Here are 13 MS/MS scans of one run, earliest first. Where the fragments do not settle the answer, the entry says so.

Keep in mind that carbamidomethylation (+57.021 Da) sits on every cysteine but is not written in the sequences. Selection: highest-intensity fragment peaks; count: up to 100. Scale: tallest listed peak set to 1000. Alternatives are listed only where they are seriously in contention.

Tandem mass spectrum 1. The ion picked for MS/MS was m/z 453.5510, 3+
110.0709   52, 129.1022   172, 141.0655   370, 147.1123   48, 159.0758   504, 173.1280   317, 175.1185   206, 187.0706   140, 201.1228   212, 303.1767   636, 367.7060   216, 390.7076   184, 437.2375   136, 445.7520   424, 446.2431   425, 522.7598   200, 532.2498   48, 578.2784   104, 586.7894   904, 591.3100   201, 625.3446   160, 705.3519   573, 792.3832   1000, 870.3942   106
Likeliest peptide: GEQDRLQNDQR - high, 90%
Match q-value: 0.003
Source protein: Chromosome partitioning protein ParA (PP_0693, Q88Q05)
Assigned peaks:
586.7894  y9++
303.1767  y2
159.0758  a2
175.1185  y1
522.7598  y8++
187.0706  b2
578.2784  y9-NH3++
532.2498  y4

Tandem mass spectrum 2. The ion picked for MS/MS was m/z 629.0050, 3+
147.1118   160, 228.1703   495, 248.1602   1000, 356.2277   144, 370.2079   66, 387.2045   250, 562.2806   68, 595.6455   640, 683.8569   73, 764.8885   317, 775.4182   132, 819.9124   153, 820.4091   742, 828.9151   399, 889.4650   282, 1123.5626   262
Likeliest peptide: none found

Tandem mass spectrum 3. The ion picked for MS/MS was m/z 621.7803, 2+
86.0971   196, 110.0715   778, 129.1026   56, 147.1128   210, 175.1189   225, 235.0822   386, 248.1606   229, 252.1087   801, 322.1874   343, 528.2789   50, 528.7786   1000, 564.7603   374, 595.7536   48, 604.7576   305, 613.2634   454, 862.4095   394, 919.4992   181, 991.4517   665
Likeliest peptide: NHEEEMNALR - high, 90%
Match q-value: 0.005
Assigned peaks:
252.1087  b2
110.0715  Imm-H
991.4517  y8
613.2634  precursor-NH3++
862.4095  y7
235.0822  b2-NH3
564.7603  y9++
175.1189  y1
86.0971  Imm-L/I

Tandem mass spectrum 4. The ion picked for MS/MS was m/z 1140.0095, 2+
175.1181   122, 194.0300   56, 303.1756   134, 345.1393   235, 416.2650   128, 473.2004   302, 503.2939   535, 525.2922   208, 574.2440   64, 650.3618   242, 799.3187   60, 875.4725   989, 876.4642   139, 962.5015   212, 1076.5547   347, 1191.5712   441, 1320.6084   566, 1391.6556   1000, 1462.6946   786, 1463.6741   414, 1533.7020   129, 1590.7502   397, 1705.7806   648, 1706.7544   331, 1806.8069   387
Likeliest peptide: no confident match

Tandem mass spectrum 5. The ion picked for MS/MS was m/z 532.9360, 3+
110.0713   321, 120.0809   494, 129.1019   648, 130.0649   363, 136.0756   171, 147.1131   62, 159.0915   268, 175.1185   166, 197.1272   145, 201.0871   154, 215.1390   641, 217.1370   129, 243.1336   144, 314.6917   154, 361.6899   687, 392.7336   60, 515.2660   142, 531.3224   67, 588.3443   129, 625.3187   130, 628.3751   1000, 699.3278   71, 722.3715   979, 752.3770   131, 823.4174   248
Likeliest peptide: no confident match

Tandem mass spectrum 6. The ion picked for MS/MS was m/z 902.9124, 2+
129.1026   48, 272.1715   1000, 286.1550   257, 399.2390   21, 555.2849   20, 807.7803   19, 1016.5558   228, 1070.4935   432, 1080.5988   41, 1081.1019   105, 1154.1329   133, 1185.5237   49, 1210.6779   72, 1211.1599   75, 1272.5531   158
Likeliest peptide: LSFNASDPASMEAPDPR - high, 90%
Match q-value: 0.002
Source protein: Uncharacterized protein (PP_5482, A0A140FW36)
Assigned peaks:
272.1715  y2
1070.4935  y10
1272.5531  y12
1185.5237  y11
555.2849  y5

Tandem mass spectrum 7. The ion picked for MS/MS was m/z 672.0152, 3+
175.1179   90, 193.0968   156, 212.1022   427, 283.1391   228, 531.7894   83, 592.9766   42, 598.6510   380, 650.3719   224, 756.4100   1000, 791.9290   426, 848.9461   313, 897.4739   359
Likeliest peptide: GYPNAPDANTVERLEVIR - moderate, 65%; alternatively GYPNAPDANTVERLEVLR - very low, 20%
Assigned peaks (top candidate):
756.4100  y13++
212.1022  internal-PN
791.9290  y14++
598.6510  y16+++
897.4739  y16++
848.9461  y15++
283.1391  internal-PNA
650.3719  y11++
193.0968  a2
175.1179  y1

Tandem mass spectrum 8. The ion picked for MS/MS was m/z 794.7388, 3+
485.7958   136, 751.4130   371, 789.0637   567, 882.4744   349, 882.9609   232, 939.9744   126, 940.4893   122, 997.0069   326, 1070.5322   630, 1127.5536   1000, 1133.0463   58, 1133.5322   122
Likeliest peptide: KNFNDFDLTTTDRNELAVLR - moderate, 70%; alternatively KNFNDFDLTTTERNDLAVLR - very low, 20%
Assigned peaks (top candidate):
1127.5536  y19++
1070.5322  y18++
789.0637  precursor-NH3+++
751.4130  y13++
882.4744  y15++
997.0069  y17++
485.7958  y8++
939.9744  y16++

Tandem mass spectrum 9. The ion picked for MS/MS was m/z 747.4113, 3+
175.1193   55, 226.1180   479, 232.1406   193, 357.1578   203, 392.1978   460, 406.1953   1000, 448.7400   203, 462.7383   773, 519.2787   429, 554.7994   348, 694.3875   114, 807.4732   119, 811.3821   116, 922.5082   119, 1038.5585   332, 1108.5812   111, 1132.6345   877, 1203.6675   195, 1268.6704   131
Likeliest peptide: AADRYPHLLAPLDLGFTTLR - high, 90%
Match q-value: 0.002
Source protein: 2,4-dienoyl-CoA reductase (fadH, Q88LC7)
Assigned peaks:
406.1953  b7++
1132.6345  y10
462.7383  b8++
519.2787  b9++
554.7994  b10++
1203.6675  y11
922.5082  y8
807.4732  y7
811.3821  b7
694.3875  y6
1108.5812  b10
175.1193  y1

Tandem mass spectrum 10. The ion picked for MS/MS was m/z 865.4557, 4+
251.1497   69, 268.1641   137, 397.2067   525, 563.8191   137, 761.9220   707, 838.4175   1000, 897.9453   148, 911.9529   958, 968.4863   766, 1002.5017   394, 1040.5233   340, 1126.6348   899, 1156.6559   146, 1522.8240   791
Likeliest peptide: HLGTVGGRFDPQGPAGQFIPGLEPLEGEIVIEK selected as M+1 - low, 60%; alternatively another sequence or form - low, 40%
Assigned peaks:
838.4175  b17++
911.9529  b18++
1126.6348  y10
1522.8240  y14
968.4863  b19++
761.9220  y14++
397.2067  internal-PGLE
1040.5233  b10
268.1641  internal-IPG
563.8191  y10++
251.1497  b2

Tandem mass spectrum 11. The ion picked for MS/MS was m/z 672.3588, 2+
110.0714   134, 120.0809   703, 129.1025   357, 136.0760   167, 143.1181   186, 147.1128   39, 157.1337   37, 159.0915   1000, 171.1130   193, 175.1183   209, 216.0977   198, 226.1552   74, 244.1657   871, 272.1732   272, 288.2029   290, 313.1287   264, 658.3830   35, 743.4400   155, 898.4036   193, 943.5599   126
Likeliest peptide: no peptide assigned

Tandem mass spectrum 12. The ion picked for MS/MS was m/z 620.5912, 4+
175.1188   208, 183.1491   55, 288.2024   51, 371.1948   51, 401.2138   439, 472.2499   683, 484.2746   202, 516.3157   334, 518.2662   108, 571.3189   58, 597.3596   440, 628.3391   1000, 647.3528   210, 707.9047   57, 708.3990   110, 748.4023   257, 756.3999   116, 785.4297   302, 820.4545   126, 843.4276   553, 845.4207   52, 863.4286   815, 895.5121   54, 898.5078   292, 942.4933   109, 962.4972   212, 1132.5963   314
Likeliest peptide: unknown

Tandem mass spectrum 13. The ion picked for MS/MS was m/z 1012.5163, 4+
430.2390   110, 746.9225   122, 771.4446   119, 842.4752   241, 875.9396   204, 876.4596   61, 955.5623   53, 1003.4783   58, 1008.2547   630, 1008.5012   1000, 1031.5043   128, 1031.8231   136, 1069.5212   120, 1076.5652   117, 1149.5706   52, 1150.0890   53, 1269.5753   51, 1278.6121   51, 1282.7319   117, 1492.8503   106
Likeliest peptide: QHFADRFGDLPGTAVHFFDASTHPLGQAALAIEVPSAR - low, 60%; alternatively another sequence or form - low, 40%
Assigned peaks:
1008.5012  precursor-NH3++++ M+1
1008.2547  precursor-NH3++++
842.4752  y8
1031.5043  b29+++
746.9225  y15++
771.4446  y7
1282.7319  y13
430.2390  y4
1492.8503  y15
955.5623  y9
1269.5753  b23-NH3++

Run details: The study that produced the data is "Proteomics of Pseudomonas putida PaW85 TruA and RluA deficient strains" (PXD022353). Species of origin: Pseudomonas putida KT2440. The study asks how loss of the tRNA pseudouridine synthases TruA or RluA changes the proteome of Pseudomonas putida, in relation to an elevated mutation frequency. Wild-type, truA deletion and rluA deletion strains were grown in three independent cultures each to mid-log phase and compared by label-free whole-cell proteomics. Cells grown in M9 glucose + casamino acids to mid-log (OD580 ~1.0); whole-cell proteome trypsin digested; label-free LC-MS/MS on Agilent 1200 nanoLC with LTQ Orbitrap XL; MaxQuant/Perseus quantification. Sample details: strain: PaW85 (KT2440 isogenic); material: whole cells; genotype: truA deletion; medium: M9 glucose + casamino acids; time: mid-log phase. The proteins were cleaved with trypsin. The spectra were recorded on LTQ Orbitrap XL.